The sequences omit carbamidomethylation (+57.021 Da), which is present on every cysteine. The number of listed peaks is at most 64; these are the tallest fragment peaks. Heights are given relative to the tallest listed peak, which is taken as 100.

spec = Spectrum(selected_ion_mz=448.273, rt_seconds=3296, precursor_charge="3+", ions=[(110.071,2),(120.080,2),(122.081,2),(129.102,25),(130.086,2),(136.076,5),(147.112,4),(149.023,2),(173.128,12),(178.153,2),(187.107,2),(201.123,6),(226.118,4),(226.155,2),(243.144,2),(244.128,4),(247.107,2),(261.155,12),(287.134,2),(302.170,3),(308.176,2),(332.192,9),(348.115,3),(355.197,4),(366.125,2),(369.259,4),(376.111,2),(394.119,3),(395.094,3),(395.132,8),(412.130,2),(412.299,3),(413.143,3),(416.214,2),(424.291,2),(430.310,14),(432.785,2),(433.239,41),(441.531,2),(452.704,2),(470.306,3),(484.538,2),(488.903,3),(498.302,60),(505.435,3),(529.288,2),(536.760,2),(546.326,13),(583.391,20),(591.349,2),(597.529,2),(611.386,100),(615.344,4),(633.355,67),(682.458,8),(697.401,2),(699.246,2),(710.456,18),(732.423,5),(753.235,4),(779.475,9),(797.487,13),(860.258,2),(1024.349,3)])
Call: RVLELVSITANK (firm)
Mods: none | Elemental formula: C59H107N17O18 | Calculated monoisotopic mass: 1341.7980 Da | Intensity explained: 81% | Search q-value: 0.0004 | Taxon: Homo sapiens
Peak assignments:
* 611.386 = b5
* 633.355 = y6
* 498.302 = b4
* 433.239 = y4
* 129.102 = y1-H2O
* 583.391 = a5
* 710.456 = b6
* 546.326 = y5
* 797.487 = b7
* 173.128 = int. SI-CO
* 261.155 = y2
* 332.192 = y3
* 779.475 = b7-H2O
* 682.458 = a6
* 201.123 = int. SI
* 732.423 = y7
* 615.344 = y6-H2O
* 369.259 = b3
* 147.112 = y1
* 244.128 = y2-NH3
* 470.306 = a4
* 302.170 = int. SIT
* 120.080 = b2-NH3²⁺
* 187.107 = int. VS
* 308.176 = y6-H2O²⁺
* 243.144 = y2-H2O
* 130.086 = y1-NH3
* 287.134 = int. TAN
* 416.214 = y4-NH3

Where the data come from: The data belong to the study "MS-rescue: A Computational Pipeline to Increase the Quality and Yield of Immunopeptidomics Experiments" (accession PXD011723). Organism(s): Homo sapiens. Sample details: strain: Jurkat; material: cells; health: T-cell acute lymphoblastic leukemia; treatment: lysis with Triton X-100; dose: 0.113% (w/v); detergent concentration: high relative to critical micelle concentration; extract: HLA class I immunoprecipitation (W6/32); fraction: pooled odd fractions. Prep note: protease digestion skipped. Mass spectrometer: Orbitrap Fusion Lumos.